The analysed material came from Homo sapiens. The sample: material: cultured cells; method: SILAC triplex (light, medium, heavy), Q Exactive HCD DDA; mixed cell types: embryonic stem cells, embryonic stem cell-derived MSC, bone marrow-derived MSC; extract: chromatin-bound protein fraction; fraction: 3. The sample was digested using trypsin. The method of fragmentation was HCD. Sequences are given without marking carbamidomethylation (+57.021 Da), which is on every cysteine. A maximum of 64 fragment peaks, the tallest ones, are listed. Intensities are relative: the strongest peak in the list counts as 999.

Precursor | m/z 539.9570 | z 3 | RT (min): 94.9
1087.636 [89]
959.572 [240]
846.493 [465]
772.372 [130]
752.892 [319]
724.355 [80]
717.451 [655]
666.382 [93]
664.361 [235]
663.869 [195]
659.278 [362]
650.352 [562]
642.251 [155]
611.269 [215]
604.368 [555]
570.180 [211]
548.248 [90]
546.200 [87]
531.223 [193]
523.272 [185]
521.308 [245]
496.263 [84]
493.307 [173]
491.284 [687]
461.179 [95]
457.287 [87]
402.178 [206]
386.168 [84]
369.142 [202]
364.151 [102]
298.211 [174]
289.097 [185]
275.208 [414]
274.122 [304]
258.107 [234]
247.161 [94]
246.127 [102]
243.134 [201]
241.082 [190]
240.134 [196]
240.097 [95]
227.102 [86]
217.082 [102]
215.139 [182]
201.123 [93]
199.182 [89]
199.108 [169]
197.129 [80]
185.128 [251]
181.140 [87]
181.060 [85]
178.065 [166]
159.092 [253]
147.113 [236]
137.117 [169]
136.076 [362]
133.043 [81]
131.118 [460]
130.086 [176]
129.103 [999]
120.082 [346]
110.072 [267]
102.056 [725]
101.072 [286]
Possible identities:
  LCQEQLELLSEKK [very high]
Chemical formula: C69H120N18O24S
Calculated mass: 1616.8444 Da
Backbone bonds with an ion: 11 of 12
Order not fixed by the main ion series: S10-E11
Fragment assignments: 101.072 -> imm. Q; 102.056 -> imm. E; 129.103 -> y1-18; 130.086 -> y1-17; 133.043 -> imm. C(cam); 147.113 -> y1; 246.127 -> a2; 274.122 -> b2; 275.208 -> y2; 386.168 -> internal QEQ; 402.178 -> b3; 491.284 -> y4; 531.223 -> b4; 546.200 -> internal CQEQ; 604.368 -> y5; 642.251 -> b5-17; 659.278 -> b5; 663.869 -> y11-18(2+); 664.361 -> y11-17(2+); 717.451 -> y6; 752.892 -> y12(2+); 772.372 -> b6; 846.493 -> y7; 959.572 -> y8; 1087.636 -> y9